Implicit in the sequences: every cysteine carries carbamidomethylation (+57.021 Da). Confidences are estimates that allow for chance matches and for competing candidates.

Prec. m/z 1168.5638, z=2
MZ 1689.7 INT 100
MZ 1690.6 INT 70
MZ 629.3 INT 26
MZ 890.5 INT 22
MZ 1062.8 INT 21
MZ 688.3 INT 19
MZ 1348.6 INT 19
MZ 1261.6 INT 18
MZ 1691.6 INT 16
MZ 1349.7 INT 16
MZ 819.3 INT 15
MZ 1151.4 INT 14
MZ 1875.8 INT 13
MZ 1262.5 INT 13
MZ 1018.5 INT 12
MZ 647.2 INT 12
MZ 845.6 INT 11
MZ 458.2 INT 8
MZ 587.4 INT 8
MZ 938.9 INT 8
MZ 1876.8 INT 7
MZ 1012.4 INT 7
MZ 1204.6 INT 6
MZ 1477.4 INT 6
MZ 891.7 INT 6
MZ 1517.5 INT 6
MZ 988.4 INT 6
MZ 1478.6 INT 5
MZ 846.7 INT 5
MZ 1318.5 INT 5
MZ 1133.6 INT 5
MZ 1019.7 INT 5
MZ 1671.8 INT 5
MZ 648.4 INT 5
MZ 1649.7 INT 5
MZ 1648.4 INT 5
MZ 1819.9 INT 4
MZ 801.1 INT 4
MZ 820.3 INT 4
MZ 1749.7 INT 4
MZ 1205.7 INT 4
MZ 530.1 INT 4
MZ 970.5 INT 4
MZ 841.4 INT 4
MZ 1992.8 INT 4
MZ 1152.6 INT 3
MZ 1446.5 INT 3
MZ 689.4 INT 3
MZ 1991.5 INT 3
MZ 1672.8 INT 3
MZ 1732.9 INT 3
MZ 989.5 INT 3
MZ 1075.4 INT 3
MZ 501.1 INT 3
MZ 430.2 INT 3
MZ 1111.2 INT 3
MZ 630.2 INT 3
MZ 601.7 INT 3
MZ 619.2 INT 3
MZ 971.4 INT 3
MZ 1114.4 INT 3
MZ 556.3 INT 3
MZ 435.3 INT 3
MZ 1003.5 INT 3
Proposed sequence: LVTFGEPDESGGEQAMTELLGR, probability 0.99
Calculated monoisotopic mass: 2335.1002 Da
Error: +5.5 ppm
Backbone bonds with an ion: 12 of 21
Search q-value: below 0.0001
Source protein: HTH-type transcriptional regulator GalR (galR, P03024)
Position in protein: 213-234
Species: Escherichia coli
Neutral mass: 2335.113 Da
What each peak is: y4 = 458.2; y5 = 587.4; a6 = 619.2; b6-H2O = 629.3; b6-H2O M+1 = 630.2; b6 = 647.2; y6 = 688.3; y6 M+1 = 689.4; y7 = 819.3; y7 M+1 = 820.3; b8-H2O = 841.4; y16 2+ = 845.6; y8 = 890.5; b9-H2O = 970.5; b9 = 988.4; b9 M+1 = 989.5; y9 = 1018.5; y20 2+ = 1062.8; b10 = 1075.4; b11-H2O = 1114.4; y11 = 1204.6; y11 M+1 = 1205.7; y12 = 1261.6; y12 M+1 = 1262.5; b13 = 1318.5; y13 = 1348.6; y13 M+1 = 1349.7; b14 = 1446.5; b15 = 1517.5; y16-H2O = 1671.8; y16-H2O M+1 = 1672.8; y16 = 1689.7; y16 M+1 = 1690.6; b17 = 1749.7; y18 = 1875.8; y18 M+1 = 1876.8

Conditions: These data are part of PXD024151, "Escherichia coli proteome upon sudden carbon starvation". The sample analysed here came from Escherichia coli. Sample conditions: material: cells. Peptides were produced with trypsin as the protease. Instrument = LTQ Orbitrap Elite; fragmentation = CID. MS2 resolution: low (0.5 m/z tolerance).